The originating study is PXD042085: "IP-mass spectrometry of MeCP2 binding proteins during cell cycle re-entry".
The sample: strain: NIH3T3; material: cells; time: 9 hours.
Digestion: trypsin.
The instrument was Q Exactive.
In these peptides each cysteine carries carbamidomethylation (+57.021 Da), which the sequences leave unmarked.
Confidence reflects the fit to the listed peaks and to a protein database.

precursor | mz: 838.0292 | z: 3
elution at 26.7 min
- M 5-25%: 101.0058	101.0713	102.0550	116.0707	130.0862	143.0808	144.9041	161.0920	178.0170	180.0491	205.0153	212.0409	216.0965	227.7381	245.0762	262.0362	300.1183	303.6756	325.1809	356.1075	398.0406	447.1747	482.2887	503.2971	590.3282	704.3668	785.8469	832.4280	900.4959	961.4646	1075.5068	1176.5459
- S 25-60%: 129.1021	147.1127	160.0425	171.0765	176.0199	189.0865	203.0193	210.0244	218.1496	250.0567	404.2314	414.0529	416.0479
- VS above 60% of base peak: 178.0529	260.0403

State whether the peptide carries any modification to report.
None to report.

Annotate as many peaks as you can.
y3 404.2314
y1 147.1127
y2 218.1496
y1-H2O 129.1021
b2 189.0865
b2-H2O 171.0765
y9 1075.5068
y10 1176.5459
y8 961.4646
b3-H2O 300.1183
a2 161.0920
y6 704.3668
imm. E 102.0550
y7 832.4280
y1-NH3 130.0862
y5 590.3282
GSA internal 216.0965
imm. Q 101.0713
y4 503.2971
b4 447.1747

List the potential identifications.
STEEDDQGSATSQTNEQNSVWAK (99%)

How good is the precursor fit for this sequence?
With a calculated m/z of 838.0284, the error comes to +1.0 ppm.

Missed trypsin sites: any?
No missed sites.

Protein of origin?
Trinucleotide repeat-containing gene 6A protein (Tnrc6a, Q3UHK8), residues 628 to 650.